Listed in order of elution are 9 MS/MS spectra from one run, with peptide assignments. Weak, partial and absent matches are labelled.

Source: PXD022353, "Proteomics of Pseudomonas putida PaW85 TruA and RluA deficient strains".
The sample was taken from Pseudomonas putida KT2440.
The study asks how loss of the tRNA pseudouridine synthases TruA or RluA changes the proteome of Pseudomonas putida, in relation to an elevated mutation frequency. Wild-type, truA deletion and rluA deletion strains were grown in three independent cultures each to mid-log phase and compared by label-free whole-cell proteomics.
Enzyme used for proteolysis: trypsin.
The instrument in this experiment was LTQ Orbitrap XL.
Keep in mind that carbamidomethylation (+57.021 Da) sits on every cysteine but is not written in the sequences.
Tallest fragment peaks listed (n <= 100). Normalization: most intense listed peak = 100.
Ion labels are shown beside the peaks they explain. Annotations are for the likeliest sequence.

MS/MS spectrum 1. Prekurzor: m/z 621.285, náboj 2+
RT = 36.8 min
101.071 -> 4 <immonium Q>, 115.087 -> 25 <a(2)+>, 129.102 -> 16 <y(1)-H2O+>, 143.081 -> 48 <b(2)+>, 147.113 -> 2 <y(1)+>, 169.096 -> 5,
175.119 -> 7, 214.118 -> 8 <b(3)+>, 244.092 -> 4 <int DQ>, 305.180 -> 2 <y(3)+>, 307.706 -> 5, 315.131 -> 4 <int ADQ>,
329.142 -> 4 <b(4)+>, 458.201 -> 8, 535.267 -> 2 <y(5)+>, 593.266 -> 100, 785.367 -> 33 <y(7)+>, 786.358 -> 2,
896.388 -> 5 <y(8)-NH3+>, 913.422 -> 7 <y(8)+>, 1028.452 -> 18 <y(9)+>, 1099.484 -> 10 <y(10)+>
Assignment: AAADQYSTESAK (confidence 99%)

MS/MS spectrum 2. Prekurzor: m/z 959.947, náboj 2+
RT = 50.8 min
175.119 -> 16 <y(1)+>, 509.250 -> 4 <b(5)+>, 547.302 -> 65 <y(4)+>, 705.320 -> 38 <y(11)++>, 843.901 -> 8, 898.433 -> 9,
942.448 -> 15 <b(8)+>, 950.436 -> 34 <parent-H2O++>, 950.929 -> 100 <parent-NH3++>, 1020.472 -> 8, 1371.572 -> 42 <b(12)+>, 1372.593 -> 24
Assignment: KAGHDNYRPCGDQLMR isolated at M+1 (confidence 85%)

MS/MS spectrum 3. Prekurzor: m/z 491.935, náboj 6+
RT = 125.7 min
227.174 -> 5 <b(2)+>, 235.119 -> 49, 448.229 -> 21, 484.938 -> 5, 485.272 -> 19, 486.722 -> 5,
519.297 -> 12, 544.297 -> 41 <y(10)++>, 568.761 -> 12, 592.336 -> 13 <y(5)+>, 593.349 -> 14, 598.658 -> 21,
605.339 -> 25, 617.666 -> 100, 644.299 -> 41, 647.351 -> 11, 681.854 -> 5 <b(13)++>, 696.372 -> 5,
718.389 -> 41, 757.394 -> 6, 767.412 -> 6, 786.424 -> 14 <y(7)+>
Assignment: LLPGRHPGMSSTQLQAALTTVGHTTSKR isolated at M+1 (confidence 60%)

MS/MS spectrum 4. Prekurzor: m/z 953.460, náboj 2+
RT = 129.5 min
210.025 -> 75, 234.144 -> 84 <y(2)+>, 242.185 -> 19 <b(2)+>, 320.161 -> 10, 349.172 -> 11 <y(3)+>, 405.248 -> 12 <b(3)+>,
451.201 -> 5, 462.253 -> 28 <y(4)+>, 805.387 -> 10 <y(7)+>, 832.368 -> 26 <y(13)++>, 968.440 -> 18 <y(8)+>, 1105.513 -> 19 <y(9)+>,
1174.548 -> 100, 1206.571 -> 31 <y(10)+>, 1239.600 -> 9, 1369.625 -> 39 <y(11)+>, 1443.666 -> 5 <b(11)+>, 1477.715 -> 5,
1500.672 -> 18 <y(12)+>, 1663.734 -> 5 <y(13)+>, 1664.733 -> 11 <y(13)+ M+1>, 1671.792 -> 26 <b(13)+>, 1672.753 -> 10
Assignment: LKYMYTHYDLDLDSK isolated at M+1 (confidence 99%)

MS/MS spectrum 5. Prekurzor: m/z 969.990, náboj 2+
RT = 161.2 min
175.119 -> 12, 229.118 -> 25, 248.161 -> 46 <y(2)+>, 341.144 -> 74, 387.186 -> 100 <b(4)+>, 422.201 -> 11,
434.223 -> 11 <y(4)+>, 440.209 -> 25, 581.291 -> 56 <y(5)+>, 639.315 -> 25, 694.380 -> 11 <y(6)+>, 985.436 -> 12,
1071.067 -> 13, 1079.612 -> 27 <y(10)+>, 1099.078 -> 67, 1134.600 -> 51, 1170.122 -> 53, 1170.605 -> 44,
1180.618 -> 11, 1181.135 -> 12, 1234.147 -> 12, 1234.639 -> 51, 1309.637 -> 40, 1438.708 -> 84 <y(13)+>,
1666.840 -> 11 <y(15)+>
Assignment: ASIDIEDDGSIKIFGETK isolated at M+1 (confidence 90%)

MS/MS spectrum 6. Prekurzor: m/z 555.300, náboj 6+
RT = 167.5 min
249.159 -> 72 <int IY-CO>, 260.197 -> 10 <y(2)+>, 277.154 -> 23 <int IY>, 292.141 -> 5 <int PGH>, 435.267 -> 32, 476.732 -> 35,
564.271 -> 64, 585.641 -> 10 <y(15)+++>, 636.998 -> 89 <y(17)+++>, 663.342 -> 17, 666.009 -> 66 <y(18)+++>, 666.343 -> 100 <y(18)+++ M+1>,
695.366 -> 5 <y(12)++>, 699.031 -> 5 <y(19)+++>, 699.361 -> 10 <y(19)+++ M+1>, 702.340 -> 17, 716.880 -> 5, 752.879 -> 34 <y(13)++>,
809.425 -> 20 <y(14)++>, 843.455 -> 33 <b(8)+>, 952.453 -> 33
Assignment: LKDTTIGNIYLVSPGHIN(+0.98)GTGHWNHNLLLK (confidence 70%) / LKDTTIGNIYLVSPGHINGTGHWNHN(+0.98)LLLK (confidence 5%)
Positional isomers that this scan does not fully resolve.

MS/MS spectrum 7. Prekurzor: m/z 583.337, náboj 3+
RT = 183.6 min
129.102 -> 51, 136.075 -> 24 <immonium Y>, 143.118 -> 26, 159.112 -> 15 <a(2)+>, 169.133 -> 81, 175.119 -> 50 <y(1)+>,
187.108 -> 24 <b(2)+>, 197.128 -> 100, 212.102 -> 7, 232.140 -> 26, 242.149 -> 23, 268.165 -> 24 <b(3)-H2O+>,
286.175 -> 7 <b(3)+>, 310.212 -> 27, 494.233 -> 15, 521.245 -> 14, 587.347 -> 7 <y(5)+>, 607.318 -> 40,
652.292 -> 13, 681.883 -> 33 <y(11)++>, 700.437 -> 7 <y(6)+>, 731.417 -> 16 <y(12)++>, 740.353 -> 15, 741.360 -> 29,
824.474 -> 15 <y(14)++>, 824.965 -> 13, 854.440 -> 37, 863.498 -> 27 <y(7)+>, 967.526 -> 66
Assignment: VSVVLEEKYLELAVR isolated at M+1 (confidence 50%) / VSVVIEEKYLELAVR isolated at M+1 (confidence 50%)
The I/L forms fit the peaks equally well.

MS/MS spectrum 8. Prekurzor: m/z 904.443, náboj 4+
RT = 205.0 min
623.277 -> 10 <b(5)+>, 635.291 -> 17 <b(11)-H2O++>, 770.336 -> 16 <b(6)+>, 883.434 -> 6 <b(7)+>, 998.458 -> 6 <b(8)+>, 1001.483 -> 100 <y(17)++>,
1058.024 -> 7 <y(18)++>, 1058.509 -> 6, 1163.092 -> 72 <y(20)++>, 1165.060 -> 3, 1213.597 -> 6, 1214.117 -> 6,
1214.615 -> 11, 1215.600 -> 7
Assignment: HDLQEFIDSTTPLIPVNDEDRETQPTLGFQR isolated at M+3 (confidence 90%)

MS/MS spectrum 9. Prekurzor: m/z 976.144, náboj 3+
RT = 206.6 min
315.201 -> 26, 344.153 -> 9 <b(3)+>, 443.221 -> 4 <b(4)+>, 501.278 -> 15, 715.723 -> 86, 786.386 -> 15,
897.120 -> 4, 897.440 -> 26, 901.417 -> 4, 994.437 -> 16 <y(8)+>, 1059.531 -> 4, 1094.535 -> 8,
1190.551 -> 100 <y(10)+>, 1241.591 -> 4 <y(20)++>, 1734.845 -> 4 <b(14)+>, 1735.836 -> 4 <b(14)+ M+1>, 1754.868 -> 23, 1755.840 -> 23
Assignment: TNQVWIADRLYCTLPVMEACEQVK isolated at M+2 (confidence 60%)